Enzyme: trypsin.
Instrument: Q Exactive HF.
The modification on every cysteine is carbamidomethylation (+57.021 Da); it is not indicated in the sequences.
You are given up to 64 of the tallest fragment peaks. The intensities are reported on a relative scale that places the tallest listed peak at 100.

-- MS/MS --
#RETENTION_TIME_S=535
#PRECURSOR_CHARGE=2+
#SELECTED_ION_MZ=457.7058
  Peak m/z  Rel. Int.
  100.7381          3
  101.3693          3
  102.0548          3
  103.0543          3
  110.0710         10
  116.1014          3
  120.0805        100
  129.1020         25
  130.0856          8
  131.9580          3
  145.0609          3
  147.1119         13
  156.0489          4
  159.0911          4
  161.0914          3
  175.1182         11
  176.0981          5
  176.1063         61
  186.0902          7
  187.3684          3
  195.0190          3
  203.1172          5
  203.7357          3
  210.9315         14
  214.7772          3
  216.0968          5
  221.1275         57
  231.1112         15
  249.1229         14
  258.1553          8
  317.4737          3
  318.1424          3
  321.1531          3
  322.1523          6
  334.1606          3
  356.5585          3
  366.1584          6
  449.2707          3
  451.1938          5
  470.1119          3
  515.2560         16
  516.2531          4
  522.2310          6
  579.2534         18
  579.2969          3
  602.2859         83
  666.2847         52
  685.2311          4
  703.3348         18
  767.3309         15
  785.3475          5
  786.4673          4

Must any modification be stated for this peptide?
Yes, the peptide bears oxidation on M7.

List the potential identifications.
1) FTSGAEM(ox)R: 99%

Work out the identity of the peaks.
102.0548 → E immonium
120.0805 → F immonium
145.0609 → internal-SG
175.1182 → y1
216.0968 → internal-SGA
221.1275 → a2
231.1112 → b2-H2O
249.1229 → b2
258.1553 → y2-CH4SO
318.1424 → b3-H2O
322.1523 → y2
451.1938 → y3
515.2560 → y5-CH4SO
522.2310 → y4
579.2534 → y5
602.2859 → y6-CH4SO
666.2847 → y6
703.3348 → y7-CH4SO
767.3309 → y7

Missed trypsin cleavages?
None were missed.